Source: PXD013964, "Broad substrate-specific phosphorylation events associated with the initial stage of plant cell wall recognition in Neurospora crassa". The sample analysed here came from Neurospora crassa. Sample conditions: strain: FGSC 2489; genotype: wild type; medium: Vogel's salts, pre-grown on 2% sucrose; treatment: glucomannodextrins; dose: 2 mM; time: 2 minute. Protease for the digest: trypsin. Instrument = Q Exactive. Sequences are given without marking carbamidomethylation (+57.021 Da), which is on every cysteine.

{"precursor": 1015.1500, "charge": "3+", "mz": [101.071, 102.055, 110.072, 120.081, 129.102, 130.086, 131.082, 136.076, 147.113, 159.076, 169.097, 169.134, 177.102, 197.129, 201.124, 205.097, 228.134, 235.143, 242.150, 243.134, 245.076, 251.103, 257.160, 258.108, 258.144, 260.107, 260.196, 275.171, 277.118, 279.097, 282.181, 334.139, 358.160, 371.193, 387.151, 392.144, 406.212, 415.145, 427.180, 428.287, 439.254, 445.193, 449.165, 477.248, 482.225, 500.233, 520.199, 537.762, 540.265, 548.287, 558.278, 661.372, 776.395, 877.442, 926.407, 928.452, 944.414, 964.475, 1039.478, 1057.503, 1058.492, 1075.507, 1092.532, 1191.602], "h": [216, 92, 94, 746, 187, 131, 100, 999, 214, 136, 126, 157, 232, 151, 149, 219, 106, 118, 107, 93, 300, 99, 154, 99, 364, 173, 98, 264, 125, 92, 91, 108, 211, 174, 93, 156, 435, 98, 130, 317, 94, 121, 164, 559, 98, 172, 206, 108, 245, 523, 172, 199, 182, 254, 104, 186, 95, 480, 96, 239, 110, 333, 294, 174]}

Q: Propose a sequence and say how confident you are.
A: {"ISLDELQEEIAGFEDYVQSTDIAAMQK": "99%"}

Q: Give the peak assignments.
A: [(101.071, "Imm-Q"), (102.055, "Imm-E"), (120.081, "Imm-F"), (129.102, "y1-H2O"), (130.086, "y1-NH3"), (136.076, "Imm-Y"), (147.113, "y1"), (177.102, "int. GF-CO"), (201.124, "b2"), (205.097, "int. GF"), (228.134, "int. VQ"), (242.150, "int. LQ"), (243.134, "int. EL"), (245.076, "int. DE"), (251.103, "int. DY-CO"), (257.160, "y2-H2O"), (258.108, "int. QE"), (258.144, "y2-NH3"), (260.107, "int. MQ"), (275.171, "y2"), (277.118, "int. FE"), (279.097, "int. DY"), (334.139, "int. GFE"), (358.160, "int. LDE"), (371.193, "int. ELQ"), (387.151, "int. QEE"), (392.144, "int. FED"), (406.212, "y3"), (445.193, "int. SLDE"), (449.165, "int. GFED"), (477.248, "y4"), (500.233, "int. ELQE"), (537.762, "y10-H2O++"), (540.265, "b5-H2O"), (548.287, "y5"), (558.278, "b5"), (661.372, "y6"), (776.395, "y7"), (877.442, "y8"), (928.452, "b8"), (964.475, "y9"), (1057.503, "b9"), (1058.492, "y19++"), (1075.507, "y10-NH3"), (1092.532, "y10"), (1191.602, "y11")]

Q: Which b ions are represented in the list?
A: b2, b5, b8 and b9.